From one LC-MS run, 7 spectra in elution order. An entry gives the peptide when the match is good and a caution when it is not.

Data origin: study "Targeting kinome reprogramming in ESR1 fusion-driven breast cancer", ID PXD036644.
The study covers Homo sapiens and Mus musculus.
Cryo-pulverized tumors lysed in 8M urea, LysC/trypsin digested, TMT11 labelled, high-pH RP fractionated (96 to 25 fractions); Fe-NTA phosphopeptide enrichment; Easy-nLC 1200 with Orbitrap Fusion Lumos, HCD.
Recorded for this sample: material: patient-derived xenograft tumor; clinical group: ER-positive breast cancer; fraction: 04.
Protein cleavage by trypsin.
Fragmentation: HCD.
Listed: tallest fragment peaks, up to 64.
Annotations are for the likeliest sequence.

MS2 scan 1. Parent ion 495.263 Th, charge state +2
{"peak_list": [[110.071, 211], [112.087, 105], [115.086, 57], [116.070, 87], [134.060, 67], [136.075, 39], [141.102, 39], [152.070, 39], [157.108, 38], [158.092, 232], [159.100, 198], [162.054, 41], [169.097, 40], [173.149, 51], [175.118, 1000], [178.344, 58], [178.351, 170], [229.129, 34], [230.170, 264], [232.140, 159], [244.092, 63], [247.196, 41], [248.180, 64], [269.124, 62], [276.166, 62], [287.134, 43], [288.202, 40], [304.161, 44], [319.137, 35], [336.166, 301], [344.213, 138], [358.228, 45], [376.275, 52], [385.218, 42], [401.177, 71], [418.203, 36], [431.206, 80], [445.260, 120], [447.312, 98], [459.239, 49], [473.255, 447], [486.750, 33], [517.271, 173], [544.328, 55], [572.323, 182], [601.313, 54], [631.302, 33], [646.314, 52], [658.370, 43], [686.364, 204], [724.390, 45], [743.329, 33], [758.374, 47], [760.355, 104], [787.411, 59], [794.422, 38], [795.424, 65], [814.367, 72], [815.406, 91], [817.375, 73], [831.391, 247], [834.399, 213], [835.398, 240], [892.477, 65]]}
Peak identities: nothing assigned
Best match: unknown

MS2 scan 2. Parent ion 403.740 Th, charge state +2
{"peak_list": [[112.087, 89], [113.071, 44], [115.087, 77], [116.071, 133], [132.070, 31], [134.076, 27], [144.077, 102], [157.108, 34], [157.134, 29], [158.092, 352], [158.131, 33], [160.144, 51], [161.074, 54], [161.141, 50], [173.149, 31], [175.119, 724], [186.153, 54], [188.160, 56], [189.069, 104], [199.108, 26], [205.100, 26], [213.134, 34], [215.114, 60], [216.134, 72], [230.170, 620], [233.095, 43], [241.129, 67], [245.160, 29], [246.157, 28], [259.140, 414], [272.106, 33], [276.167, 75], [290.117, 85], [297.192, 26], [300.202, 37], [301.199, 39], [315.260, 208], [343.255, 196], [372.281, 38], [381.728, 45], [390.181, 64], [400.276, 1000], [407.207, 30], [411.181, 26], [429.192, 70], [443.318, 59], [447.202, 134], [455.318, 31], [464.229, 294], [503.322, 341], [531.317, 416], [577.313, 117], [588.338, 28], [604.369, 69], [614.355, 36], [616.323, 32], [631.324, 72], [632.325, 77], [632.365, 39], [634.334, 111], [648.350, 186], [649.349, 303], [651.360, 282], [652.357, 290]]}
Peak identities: nothing assigned
Best match: unknown

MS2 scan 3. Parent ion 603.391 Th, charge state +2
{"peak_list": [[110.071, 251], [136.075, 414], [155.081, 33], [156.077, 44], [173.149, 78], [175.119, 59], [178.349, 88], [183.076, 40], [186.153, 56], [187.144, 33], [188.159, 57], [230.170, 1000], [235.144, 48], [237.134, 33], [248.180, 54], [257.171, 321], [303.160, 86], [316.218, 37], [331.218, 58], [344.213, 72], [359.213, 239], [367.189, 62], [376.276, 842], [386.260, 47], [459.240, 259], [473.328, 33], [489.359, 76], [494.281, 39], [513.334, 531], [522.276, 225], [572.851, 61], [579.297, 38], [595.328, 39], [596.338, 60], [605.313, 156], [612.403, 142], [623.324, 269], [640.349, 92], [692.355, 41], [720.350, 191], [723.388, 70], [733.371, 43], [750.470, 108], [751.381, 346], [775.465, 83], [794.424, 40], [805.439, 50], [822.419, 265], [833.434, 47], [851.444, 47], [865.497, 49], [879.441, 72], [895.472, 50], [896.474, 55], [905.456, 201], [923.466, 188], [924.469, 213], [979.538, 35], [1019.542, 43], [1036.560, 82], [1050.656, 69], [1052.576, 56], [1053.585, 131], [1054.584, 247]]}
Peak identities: nothing assigned
Best match: unknown

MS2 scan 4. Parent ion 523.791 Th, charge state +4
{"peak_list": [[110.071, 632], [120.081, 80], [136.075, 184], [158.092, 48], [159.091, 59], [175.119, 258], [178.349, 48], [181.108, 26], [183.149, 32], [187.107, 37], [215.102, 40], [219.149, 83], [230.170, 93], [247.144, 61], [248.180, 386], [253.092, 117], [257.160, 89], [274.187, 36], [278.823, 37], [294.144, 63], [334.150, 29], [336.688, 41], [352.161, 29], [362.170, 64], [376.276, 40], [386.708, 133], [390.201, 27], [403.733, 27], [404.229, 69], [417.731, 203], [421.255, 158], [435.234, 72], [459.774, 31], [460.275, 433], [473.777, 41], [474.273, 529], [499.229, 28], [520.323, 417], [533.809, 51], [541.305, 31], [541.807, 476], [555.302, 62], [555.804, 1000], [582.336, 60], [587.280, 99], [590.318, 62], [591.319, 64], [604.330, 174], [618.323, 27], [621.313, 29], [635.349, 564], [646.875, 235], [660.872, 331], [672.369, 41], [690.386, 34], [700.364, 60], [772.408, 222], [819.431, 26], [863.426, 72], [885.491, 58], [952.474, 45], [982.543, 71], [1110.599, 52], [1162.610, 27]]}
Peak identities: nothing assigned
Best match: unknown

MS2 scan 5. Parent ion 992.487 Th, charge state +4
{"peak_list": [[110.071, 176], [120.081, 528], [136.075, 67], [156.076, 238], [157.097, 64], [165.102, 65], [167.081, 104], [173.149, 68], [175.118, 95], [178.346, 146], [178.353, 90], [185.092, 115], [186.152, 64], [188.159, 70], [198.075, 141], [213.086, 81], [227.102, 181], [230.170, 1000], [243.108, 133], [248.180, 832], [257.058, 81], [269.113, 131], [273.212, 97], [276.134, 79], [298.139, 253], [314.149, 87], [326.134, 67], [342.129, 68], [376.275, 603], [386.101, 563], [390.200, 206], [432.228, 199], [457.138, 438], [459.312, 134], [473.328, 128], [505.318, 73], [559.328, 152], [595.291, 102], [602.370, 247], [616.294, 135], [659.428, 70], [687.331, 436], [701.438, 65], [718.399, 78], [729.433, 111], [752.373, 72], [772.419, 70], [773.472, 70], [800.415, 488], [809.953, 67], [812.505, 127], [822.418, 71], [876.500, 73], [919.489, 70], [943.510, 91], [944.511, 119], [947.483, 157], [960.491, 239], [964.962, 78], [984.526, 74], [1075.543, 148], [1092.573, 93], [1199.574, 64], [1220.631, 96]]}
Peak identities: nothing assigned
Best match: unassigned

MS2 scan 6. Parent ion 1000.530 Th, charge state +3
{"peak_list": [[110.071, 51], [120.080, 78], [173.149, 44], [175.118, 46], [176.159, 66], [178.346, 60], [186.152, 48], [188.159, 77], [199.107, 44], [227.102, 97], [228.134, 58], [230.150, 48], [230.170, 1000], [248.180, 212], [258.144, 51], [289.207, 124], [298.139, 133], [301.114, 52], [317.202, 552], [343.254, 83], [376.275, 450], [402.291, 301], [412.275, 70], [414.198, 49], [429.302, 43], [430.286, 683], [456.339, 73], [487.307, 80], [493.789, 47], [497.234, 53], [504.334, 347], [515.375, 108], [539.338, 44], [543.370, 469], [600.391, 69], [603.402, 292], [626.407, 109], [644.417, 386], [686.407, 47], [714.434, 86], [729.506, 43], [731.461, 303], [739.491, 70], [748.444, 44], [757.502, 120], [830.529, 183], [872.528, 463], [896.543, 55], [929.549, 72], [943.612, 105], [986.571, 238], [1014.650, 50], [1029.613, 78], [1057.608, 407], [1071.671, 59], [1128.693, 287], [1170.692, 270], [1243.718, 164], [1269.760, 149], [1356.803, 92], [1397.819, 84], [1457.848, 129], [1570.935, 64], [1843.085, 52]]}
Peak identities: nothing assigned
Best match: unassigned
Some peaks fit a peptide that may have been co-isolated: (tmt)-SIITLDGGALVQVQK(tmt)/2 at m/z 1000.61, with 376.28 -> y1, 430.29 -> b2, 504.33 -> y2, 543.37 -> b3, 603.40 -> y3, 644.42 -> b4, 731.46 -> y4, 757.50 -> b5, 830.53 -> y5, 872.53 -> b6, 929.55 -> b7, 943.61 -> y6, 986.57 -> b8, 1014.65 -> y7, 1057.61 -> b9, 1071.67 -> y8, 1128.69 -> y9, 1170.69 -> b10, 1243.72 -> y10, 1269.76 -> b11, 1356.80 -> y11, 1397.82 -> b12, 1457.85 -> y12, 1570.94 -> y13

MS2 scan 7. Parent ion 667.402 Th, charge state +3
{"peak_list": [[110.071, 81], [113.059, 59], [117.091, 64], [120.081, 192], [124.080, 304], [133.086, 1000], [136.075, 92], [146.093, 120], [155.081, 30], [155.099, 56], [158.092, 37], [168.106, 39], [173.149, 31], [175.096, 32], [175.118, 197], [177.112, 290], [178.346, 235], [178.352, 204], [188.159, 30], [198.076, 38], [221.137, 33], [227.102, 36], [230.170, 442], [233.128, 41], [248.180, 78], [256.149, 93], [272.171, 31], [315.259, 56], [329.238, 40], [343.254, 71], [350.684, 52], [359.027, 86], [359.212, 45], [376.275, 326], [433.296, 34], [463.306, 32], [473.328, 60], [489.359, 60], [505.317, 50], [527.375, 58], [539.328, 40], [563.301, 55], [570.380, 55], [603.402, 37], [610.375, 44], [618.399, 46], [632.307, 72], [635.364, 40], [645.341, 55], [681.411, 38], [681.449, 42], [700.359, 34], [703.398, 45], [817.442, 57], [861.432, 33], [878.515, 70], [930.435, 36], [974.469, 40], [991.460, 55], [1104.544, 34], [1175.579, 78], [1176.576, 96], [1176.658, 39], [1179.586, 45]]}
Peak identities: nothing assigned
Best match: unknown